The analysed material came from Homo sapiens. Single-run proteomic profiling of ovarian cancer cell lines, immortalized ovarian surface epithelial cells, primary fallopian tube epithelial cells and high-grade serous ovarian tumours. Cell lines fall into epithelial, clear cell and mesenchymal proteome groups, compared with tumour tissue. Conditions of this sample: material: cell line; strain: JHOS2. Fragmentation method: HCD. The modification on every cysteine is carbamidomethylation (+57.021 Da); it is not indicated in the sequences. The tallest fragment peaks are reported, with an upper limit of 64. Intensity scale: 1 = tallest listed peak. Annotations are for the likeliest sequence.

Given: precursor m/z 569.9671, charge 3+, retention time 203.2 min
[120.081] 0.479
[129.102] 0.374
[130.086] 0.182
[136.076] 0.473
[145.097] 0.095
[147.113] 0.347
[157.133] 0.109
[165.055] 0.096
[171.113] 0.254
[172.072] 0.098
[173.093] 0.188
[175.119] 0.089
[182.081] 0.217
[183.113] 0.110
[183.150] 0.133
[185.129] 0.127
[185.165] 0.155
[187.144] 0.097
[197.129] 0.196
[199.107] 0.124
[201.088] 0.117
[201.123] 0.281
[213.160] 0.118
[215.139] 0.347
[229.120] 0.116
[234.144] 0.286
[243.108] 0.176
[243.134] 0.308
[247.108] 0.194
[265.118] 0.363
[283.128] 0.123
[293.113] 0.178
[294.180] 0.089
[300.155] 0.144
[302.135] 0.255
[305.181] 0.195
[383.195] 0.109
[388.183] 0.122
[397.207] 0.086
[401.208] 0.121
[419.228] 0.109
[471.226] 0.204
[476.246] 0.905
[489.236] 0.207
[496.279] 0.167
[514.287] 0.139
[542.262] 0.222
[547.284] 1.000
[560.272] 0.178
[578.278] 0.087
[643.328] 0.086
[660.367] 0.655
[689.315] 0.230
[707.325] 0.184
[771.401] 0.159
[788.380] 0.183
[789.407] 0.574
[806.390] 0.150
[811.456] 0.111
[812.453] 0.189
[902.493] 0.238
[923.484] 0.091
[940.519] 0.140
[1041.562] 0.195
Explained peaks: 147.113 is y1, 234.144 is y2, 305.181 is y3, 419.228 is y4, 476.246 is y5, 547.284 is y6, 660.367 is y7, 789.407 is y8, 902.493 is y9, 293.113 is b2, 578.278 is b5, 707.325 is b6, 806.390 is b7, 129.102 is y1-H2O, 130.086 is y1-NH3, 401.208 is y4-H2O, 771.401 is y8-H2O, 388.183 is b3-H2O, 489.236 is b4-H2O, 560.272 is b5-H2O, 689.315 is b6-H2O, 788.380 is b7-H2O, 265.118 is a2, 145.097 is internal TA-CO, 157.133 is internal LA-CO, 172.072 is internal GN, 173.093 is internal TA, 185.129 is internal LA, 185.165 is internal VL-CO, 187.144 is internal LT-CO, 197.129 is internal LT-H2O, 201.088 is internal AE, 201.123 is internal EV-CO, 213.160 is internal VL, 215.139 is internal LT, 229.120 is internal EV, 243.108 is internal AGN, 243.134 is internal LE, 300.155 is internal AEV, 302.135 is internal TAE, 136.076 is imm. Y
Candidate peptides: {"EYLTAEVLELAGNASK": 0.99}
PTMs: none
Precursor mass error: +4.0 ppm
Share of listed intensity explained: 74%
Observed mass: 1706.879 Da